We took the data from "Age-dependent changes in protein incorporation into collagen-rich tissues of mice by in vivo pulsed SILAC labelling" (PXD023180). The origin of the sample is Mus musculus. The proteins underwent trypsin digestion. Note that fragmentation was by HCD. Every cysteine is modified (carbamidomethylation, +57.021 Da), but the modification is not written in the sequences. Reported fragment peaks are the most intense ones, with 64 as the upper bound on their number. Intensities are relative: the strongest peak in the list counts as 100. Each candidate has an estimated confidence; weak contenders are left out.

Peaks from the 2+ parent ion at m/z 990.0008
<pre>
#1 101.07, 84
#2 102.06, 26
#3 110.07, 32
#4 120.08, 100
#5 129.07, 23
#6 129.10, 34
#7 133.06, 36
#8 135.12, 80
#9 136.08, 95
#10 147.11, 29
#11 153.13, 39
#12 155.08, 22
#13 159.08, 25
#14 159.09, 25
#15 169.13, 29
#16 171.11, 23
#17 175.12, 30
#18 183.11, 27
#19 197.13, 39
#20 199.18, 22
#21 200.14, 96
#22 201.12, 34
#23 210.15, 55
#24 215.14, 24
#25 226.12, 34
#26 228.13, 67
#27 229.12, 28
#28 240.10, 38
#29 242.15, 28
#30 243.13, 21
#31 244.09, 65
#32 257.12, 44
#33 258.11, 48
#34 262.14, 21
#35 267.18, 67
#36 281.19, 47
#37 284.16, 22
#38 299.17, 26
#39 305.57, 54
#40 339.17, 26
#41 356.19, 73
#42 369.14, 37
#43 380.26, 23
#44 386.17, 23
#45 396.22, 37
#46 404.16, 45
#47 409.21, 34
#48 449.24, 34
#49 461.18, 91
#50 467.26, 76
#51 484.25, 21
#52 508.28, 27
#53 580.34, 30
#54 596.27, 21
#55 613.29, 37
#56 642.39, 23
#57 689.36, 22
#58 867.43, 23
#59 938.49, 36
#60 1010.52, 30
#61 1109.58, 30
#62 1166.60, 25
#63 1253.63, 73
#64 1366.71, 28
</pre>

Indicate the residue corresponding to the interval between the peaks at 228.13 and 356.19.
Delta = 128.06; match: glutamine (Q) (residue mass 128.06).

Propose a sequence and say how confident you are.
* NLQQEISDLTEQIAEGGK[Label:13C(6)] - 99%

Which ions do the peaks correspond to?
200.14,a2+
101.07,imm. Q
135.12,y1-H2O+
467.26,y5+
356.19,b3+
1253.63,y12+
228.13,b2+
267.18,y3+
244.09,int. EGG
210.15,y2+
258.11,int. AEG
153.13,y1+
240.10,int. AEG-H2O
396.22,y4+
613.29,b5+
938.49,y9+
449.24,y5-H2O+
580.34,y6+
1366.71,y13+
102.06,imm. E
339.17,b3-NH3+
1166.60,y11+
386.17,int. QQE
867.43,y16-H2O++
596.27,b5-NH3+
484.25,b4+